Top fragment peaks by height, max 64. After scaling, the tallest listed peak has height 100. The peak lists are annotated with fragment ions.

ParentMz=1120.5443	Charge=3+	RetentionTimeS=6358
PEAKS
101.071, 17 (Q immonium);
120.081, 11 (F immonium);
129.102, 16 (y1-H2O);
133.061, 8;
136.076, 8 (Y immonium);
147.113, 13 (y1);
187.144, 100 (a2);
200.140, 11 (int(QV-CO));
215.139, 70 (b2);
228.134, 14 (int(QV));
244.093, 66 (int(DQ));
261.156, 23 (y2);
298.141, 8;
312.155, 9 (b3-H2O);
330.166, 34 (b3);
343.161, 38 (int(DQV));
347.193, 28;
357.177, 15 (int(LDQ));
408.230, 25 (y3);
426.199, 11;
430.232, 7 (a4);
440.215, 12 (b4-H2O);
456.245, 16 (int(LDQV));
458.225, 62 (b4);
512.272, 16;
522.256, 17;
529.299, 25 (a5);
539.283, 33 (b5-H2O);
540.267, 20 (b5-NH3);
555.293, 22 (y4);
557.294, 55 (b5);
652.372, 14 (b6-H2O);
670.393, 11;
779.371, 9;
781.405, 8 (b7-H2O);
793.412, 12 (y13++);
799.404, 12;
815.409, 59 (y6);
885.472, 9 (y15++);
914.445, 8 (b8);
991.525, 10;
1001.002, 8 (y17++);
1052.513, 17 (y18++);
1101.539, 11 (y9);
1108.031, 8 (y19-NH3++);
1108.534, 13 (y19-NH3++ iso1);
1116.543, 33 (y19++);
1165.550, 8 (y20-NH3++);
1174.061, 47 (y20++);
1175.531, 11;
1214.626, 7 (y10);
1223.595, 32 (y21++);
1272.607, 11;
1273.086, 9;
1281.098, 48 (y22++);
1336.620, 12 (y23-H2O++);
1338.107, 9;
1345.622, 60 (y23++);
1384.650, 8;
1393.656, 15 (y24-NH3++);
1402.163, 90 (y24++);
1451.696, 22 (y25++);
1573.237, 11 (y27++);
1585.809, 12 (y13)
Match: TLDQVLEDVDQCCQALSQRLGTQPYFFNK - 0.99
PTMs: none | Formula: C146H227N39O48S2 | Monoisotopic mass: 3358.5962 Da | Mass error: +4.4 ppm | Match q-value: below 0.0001 | Source protein: Metaxin-2 (Mtx2, O88441) | Location: 178-206 | Order not shown by the fragments: T1-L2, C13-Q14, A15-L16, S17-R19, G21-Q23, P24-Y25

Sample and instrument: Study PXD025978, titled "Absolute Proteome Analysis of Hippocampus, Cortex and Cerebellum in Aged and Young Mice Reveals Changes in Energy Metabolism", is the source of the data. The sample derives from Mus musculus. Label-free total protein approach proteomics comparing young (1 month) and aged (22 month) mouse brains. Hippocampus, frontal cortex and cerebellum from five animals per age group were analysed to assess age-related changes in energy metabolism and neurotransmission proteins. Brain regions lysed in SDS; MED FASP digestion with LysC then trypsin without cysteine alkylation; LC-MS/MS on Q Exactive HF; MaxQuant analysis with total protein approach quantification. Sample details: strain: C57BL/10J; extract: SDS lysate, MED FASP LysC and trypsin digest. Cleaved with trypsin. MS/MS on Q Exactive HF, fragmentation by HCD.